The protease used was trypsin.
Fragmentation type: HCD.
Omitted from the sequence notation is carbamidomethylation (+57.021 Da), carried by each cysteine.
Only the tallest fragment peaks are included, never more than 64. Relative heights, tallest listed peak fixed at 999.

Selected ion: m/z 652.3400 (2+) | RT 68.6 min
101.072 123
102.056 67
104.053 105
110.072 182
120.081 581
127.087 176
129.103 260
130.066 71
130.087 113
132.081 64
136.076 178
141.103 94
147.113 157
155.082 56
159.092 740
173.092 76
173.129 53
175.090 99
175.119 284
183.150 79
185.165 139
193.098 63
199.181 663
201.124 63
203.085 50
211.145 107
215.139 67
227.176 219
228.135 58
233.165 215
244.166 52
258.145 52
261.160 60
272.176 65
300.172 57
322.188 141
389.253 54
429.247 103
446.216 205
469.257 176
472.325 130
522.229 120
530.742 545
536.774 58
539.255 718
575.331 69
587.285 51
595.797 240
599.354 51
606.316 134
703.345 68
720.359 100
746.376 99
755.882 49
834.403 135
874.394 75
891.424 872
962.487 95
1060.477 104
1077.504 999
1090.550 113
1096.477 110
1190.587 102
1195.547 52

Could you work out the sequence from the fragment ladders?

Neutral precursor mass: 1302.665 Da, from m/z 652.3400 at charge 2+.

y ladder from the C-terminus, baseline water + proton = 19.018:
y1 175.119: +156.101 = R
y2 322.188: +147.069 = F
y3 469.257: +147.069 = F
y4 606.316: +137.059 = H
y5 720.359: +114.043 = N
y6 834.403: +114.044 = N
y7 891.424: +57.021 = G
y8 1077.504: +186.080 = W
y9 1190.587: +113.083 = L/I
From the last y ion to the intact peptide (MH+): 113.09 = L/I

The peptide assignment is ILWGNNHFFR, for which the calculated mass is 1302.662 Da. Caveat: nothing in these steps tells L from I.

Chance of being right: 99%
Peak annotations: 110.072 = imm(H), 120.081 = imm(F), 159.092 = imm(W), 175.119 = y1, 199.181 = a2, 227.176 = b2, 272.176 = internal-LW-CO, 300.172 = internal-LW, 322.188 = y2, 446.216 = y7²⁺, 469.257 = y3, 530.742 = y8-NH3²⁺, 539.255 = y8²⁺, 587.285 = y9-NH3²⁺, 595.797 = y9²⁺, 606.316 = y4, 720.359 = y5, 834.403 = y6, 874.394 = y7-NH3, 891.424 = y7, 1060.477 = y8-NH3, 1077.504 = y8, 1190.587 = y9